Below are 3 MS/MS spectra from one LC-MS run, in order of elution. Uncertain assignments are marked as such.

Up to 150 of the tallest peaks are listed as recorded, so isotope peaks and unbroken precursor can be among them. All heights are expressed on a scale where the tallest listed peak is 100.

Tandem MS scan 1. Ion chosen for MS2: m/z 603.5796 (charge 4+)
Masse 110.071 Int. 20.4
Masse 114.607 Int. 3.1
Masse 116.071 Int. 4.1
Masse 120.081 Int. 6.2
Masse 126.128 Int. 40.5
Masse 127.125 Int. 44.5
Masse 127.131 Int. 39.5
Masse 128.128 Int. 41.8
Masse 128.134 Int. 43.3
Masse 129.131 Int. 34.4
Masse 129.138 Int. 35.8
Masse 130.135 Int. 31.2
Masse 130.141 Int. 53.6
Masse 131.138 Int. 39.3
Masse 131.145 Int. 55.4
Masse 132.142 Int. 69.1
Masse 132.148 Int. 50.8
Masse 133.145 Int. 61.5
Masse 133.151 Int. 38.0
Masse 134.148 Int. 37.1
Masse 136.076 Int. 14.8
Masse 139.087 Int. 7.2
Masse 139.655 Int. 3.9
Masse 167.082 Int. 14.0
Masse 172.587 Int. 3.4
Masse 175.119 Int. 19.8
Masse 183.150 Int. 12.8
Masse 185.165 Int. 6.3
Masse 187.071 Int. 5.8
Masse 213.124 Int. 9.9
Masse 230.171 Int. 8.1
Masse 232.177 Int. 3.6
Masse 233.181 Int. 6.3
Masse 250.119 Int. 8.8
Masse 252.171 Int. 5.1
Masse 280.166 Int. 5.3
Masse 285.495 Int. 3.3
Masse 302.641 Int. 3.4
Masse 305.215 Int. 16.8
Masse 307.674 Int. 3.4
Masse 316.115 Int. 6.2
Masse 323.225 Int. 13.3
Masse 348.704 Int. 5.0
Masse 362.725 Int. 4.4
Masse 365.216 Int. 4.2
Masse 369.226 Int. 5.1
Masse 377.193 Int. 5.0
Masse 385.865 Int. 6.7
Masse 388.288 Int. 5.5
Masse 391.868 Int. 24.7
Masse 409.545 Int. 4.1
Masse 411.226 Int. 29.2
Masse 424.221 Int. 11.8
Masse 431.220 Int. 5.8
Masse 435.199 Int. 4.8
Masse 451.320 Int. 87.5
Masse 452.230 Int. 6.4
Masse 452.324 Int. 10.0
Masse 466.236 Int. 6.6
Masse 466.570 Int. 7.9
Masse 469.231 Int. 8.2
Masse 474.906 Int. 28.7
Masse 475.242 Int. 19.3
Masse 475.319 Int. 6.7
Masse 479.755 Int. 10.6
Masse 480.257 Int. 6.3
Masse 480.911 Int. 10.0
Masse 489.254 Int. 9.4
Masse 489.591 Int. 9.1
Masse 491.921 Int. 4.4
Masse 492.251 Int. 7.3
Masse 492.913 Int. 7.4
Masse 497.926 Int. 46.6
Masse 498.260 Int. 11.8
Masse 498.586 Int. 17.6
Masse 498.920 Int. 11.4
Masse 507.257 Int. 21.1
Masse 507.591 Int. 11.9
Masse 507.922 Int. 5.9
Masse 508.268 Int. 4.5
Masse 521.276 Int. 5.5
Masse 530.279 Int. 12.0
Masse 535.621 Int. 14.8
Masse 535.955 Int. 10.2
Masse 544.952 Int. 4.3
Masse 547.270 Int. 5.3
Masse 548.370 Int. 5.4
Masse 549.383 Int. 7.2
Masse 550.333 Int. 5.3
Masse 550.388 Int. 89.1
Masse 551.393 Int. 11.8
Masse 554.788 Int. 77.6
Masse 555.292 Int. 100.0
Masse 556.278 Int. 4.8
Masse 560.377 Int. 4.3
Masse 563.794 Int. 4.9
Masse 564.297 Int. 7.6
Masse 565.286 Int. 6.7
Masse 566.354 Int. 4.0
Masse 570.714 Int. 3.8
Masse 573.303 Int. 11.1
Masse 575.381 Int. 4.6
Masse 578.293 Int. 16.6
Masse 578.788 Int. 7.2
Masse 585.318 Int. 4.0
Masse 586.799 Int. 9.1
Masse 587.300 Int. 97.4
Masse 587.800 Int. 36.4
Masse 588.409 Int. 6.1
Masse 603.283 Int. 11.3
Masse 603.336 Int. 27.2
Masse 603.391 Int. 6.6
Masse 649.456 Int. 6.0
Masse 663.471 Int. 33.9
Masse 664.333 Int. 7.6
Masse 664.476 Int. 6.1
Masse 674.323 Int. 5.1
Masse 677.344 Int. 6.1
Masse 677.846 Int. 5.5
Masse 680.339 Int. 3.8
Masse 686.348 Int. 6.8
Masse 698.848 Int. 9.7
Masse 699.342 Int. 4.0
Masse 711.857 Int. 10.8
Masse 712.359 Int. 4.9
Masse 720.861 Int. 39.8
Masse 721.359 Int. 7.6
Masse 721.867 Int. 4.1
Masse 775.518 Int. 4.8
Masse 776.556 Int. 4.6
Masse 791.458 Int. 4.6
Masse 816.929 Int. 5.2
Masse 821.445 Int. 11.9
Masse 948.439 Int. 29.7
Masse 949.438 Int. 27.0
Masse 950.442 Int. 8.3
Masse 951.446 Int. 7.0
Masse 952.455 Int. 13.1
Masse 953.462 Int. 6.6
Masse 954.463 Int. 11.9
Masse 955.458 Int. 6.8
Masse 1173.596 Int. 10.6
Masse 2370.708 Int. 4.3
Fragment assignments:
ion	m/z
y_1 +K(+304.21)	451.320
y_2 +V	550.388
y_3 +L	663.471
y_4 +L	776.556
b_5	821.445
b_5^2	411.226
b_6^2 +H	479.755
b_7^2 +T	530.279
b_8 +N	1173.596
b_8^2	587.300
b_8^3	391.868
b_9^3 +P	424.221
b_10^2 +T	686.348
b_7-18^2	521.276
b_8-18^2	578.293
b_10-18^2	677.344
b_11-98^2	720.861
imm(H)	110.071
whole tag	305.215
tag reporter	126.128
tag reporter	127.125
tag reporter	127.131
tag reporter	128.128
tag reporter	128.134
tag reporter	129.131
tag reporter	129.138
tag reporter	130.135
tag reporter	130.141
tag reporter	131.138
tag reporter	131.145
tag reporter	132.142
tag reporter	132.148
tag reporter	133.145
tag reporter	133.151
tag reporter	134.148
y_1 isotope	452.324
b_6^2 isotope	480.257
y_2 isotope	551.393
b_8^2 isotope	587.800
y_3 isotope	664.476
b_10-18^2 isotope	677.846
b_11-98^2 isotope	721.359
b_11-98^2 2nd isotope	721.867
Match: (+304.21)-RTGSDHTNPTS(+79.97)PLLVK(+304.21)
How sure: 85%
Lower-ranked matches: (+304.21)-RTGSDHTNPT(+79.97)SPLLVK(+304.21) - 15%
Formula: C89[13C]14H174N25[15N]4O34P | Monoisotopic mass: 2410.2867 Da | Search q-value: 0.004 | Precursor neutral mass: 2410.289 Da

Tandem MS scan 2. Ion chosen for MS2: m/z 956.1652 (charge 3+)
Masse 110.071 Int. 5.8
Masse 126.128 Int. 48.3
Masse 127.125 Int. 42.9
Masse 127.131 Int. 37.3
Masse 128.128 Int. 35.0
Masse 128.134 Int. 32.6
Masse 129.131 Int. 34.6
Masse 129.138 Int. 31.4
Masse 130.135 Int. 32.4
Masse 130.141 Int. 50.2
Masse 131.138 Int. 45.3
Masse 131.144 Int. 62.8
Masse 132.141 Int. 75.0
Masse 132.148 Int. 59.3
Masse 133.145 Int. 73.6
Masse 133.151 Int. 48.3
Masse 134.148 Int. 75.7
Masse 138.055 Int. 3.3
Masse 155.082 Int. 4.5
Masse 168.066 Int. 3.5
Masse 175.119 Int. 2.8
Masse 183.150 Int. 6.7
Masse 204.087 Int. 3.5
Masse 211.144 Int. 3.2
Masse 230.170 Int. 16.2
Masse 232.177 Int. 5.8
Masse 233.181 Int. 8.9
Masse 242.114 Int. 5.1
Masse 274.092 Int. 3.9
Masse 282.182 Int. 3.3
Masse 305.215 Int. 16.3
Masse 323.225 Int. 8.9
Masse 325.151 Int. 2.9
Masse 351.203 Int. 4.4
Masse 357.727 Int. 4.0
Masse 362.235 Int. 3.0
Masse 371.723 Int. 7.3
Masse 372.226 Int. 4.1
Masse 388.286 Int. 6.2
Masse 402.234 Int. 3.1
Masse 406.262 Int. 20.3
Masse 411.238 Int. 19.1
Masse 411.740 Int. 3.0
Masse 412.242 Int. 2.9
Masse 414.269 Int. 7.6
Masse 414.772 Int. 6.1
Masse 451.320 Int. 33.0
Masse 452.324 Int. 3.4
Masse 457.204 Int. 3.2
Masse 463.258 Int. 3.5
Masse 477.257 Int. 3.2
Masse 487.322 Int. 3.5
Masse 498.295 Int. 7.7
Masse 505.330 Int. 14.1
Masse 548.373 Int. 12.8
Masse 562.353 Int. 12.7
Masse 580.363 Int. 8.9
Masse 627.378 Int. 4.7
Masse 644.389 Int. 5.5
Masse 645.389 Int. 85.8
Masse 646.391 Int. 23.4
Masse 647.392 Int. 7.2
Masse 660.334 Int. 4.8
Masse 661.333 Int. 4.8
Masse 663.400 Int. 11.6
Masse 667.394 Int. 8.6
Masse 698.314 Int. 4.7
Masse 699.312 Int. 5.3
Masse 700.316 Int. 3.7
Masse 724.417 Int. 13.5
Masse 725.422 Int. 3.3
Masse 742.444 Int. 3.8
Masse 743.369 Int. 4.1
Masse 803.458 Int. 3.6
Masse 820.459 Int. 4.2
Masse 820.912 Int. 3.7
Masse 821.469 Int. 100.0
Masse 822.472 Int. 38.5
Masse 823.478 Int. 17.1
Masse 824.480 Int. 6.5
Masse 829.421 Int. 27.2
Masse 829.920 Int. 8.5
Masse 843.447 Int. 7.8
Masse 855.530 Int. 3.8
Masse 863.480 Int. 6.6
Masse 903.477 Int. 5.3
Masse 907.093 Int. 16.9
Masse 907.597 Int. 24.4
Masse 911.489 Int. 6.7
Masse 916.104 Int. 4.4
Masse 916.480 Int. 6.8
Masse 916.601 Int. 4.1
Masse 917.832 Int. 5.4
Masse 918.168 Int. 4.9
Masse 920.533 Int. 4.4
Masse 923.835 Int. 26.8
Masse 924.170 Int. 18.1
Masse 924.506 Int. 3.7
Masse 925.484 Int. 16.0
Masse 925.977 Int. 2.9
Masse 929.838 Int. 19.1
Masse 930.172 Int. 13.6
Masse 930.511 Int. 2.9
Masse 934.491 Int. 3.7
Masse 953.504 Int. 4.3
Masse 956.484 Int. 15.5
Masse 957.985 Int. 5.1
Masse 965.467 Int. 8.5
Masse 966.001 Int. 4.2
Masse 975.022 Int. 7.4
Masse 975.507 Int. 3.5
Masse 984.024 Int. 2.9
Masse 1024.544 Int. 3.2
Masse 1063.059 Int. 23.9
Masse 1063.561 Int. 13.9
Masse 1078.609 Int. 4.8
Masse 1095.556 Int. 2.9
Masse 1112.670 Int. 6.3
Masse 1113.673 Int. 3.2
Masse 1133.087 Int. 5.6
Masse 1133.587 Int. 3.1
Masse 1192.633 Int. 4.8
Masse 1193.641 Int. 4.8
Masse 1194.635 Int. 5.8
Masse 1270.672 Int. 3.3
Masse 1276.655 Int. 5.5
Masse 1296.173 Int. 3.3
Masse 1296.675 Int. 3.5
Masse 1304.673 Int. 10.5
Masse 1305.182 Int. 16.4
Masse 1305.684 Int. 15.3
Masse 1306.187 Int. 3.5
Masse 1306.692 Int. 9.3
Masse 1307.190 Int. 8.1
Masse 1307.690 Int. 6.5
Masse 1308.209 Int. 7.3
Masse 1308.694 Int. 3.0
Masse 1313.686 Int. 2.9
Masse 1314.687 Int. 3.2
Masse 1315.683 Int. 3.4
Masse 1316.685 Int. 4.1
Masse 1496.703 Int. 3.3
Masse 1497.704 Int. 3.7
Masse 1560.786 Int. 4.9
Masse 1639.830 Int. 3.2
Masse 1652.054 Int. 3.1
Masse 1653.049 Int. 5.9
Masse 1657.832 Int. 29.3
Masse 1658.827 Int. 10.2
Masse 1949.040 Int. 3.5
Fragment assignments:
ion	m/z
y_1 +K(+304.21)	451.320
y_2 +P	548.373
y_6	1112.670
b_1 +(+304.21)-T	406.262
b_7	1024.544
b_8 +A	1095.556
b_12	1639.830
y_10-18^2	820.912
imm(H)	110.071
whole tag	305.215
tag reporter	126.128
tag reporter	127.125
tag reporter	127.131
tag reporter	128.128
tag reporter	128.134
tag reporter	129.131
tag reporter	129.138
tag reporter	130.135
tag reporter	130.141
tag reporter	131.138
tag reporter	131.144
tag reporter	132.141
tag reporter	132.148
tag reporter	133.145
tag reporter	133.151
tag reporter	134.148
y_1 isotope	452.324
y_6 isotope	1113.673
Match: (+304.21)-TMSVSVDALT(+79.97)IHN(+0.98)HLWQPK(+304.21)
How sure: 50%
Lower-ranked matches: (+304.21)-TMSVSVDALT(+79.97)IHNHLWQPK(+304.21) at M+1 - 20%; (+304.21)-TMSVSVDALT(+79.97)IHNHLWQ(+0.98)PK(+304.21) - 10%
Precursor neutral mass: 2865.474 Da

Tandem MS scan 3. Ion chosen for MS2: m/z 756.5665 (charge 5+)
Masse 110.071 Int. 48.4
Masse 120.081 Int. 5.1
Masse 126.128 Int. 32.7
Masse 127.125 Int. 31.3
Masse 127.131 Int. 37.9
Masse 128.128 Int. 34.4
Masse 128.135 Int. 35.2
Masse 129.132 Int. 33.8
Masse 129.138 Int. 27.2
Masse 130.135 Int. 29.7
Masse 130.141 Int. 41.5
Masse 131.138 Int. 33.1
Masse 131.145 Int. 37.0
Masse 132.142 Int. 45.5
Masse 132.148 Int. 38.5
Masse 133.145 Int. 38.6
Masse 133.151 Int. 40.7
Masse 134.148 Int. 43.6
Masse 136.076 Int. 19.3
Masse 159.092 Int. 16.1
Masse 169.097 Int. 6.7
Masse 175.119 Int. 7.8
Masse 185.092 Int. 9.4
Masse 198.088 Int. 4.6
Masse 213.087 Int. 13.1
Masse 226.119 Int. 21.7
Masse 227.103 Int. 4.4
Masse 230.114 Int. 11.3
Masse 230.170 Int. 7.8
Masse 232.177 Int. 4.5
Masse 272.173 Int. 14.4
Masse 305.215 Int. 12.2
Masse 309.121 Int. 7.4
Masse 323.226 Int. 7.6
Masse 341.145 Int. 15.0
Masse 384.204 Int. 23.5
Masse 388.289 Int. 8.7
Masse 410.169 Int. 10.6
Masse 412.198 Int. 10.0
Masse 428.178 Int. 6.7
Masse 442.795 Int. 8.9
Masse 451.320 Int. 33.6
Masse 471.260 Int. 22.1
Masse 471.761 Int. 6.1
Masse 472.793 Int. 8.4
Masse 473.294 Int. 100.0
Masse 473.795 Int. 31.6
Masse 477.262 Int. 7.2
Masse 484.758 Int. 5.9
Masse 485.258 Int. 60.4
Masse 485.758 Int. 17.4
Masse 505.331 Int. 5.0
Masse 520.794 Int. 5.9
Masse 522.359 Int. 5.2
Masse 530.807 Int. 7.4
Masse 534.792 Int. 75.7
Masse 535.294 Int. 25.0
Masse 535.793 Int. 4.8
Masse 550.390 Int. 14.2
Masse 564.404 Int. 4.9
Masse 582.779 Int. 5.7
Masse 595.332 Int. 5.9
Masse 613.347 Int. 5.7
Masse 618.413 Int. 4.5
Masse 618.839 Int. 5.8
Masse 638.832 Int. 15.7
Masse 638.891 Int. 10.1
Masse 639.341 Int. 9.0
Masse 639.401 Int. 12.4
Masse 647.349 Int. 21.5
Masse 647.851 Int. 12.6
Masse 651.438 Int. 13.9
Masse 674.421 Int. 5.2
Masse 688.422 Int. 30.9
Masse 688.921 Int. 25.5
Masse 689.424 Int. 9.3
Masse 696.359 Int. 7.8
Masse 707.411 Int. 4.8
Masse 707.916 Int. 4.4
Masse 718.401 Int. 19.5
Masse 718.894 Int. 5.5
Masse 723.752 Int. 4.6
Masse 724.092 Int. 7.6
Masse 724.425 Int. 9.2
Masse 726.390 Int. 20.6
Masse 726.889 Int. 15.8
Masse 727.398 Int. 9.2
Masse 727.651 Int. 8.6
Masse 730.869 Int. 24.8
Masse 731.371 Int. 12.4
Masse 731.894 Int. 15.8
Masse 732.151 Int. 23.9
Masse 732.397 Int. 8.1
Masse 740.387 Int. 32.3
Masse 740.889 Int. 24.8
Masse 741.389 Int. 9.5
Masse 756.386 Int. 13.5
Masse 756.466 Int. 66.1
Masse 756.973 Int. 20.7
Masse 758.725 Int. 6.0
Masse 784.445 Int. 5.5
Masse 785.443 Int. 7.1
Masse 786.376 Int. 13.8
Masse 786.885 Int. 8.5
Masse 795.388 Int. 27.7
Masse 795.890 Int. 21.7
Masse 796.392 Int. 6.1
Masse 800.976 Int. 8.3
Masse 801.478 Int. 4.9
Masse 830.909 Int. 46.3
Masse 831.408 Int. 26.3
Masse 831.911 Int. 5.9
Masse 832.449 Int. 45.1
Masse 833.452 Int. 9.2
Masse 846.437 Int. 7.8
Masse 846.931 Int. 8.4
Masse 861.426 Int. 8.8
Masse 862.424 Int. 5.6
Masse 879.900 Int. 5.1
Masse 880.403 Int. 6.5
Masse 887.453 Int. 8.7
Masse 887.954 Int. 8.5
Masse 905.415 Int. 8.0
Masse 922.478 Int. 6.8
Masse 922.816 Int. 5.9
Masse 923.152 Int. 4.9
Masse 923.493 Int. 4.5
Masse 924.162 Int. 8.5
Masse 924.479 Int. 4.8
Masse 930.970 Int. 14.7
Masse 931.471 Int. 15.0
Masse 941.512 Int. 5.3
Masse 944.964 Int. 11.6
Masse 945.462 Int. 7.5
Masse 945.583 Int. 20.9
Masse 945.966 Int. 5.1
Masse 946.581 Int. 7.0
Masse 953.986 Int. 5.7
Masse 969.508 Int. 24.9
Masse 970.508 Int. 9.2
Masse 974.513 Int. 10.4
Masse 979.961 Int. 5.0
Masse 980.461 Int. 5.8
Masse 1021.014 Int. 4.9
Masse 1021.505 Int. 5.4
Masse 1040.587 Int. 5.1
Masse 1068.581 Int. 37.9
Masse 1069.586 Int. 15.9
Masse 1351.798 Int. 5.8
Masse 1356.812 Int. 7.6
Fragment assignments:
ion	m/z
y_1 +R	175.119
y_2 +P	272.173
y_6	945.583
y_6^2	473.294
y_7^2 +D	530.807
y_8^2 +E	595.332
y_10^2 +DS	696.359
y_13^2 +AES(+79.97)	879.900
y_15^2 +SL	979.961
b_2 +(+304.21)-GD	477.262
b_5 +AVA	718.401
b_6 +N	832.449
b_7 +H	969.508
b_7^2	485.258
b_8 +V	1068.581
b_8^2	534.792
b_10^2 +PA	618.839
b_11^2 +G	647.349
b_12^2 +W	740.387
b_14^2 +PD	846.437
b_16^2 +QS	953.986
y_11-98^2	730.869
y_12-98^2	795.388
y_13-98^2	830.909
y_14-98^2	887.453
y_15-98^2	930.970
b_11-17^2	638.832
b_16-18^2	944.964
a_7	941.512
a_8	1040.587
int. PA	169.097
int. PS	185.092
int. PD	213.087
int. PAG	226.119
int. PDQ	341.145
int. PAGW	412.198
int. PDQS	428.178
int. PSGK(+304.21)	674.421
imm(H)	110.071
imm(W)	159.092
whole tag	305.215
tag reporter	126.128
tag reporter	127.125
tag reporter	127.131
tag reporter	128.128
tag reporter	128.135
tag reporter	129.132
tag reporter	129.138
tag reporter	130.135
tag reporter	130.141
tag reporter	131.138
tag reporter	131.145
tag reporter	132.142
tag reporter	132.148
tag reporter	133.145
tag reporter	133.151
tag reporter	134.148
y_6^2 isotope	473.795
b_7^2 isotope	485.758
b_8^2 isotope	535.294
b_8^2 2nd isotope	535.793
b_11^2 isotope	647.851
y_11-98^2 isotope	731.371
b_12^2 isotope	740.889
b_12^2 2nd isotope	741.389
y_12-98^2 isotope	795.890
y_12-98^2 2nd isotope	796.392
y_13-98^2 isotope	831.408
y_13-98^2 2nd isotope	831.911
b_6 isotope	833.452
b_14^2 isotope	846.931
y_13^2 isotope	880.403
y_14-98^2 isotope	887.954
y_15-98^2 isotope	931.471
b_16-18^2 isotope	945.462
b_16-18^2 2nd isotope	945.966
y_6 isotope	946.581
b_7 isotope	970.508
y_15^2 isotope	980.461
b_8 isotope	1069.586
Match: (+304.21)-GDAVANHVPAGWPDQSLAES(+79.97)DSEDPSGK(+304.21)PR at M+1
How sure: 85%
Lower-ranked matches: (+304.21)-GDAVANHVPAGWPDQSLAESDS(+79.97)EDPSGK(+304.21)PR at M+1 - 10%
Formula: C146[13C]14H248N41[15N]4O58P | Monoisotopic mass: 3776.7929 Da | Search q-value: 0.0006 | Precursor neutral mass: 3777.796 Da (M+1 peak)

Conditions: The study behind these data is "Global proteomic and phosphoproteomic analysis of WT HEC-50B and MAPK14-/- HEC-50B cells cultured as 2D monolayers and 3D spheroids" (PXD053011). Taxonomy: Homo sapiens. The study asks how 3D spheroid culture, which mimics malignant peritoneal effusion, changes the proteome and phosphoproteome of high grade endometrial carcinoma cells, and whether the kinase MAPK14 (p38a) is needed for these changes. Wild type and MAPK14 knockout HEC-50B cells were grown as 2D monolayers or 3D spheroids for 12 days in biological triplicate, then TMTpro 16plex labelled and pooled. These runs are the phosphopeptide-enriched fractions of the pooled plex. Recorded for this sample: strain: HEC-50B; material: cells; time: 12 days culture; extract: phosphopeptides (Fe-NTA enrichment); mixed conditions: wild type and MAPK14 knockout, 2D monolayer and 3D spheroid; fraction: 1. Enzyme used for proteolysis: trypsin. The instrument was Orbitrap Exploris 480, and the fragmentation method was HCD.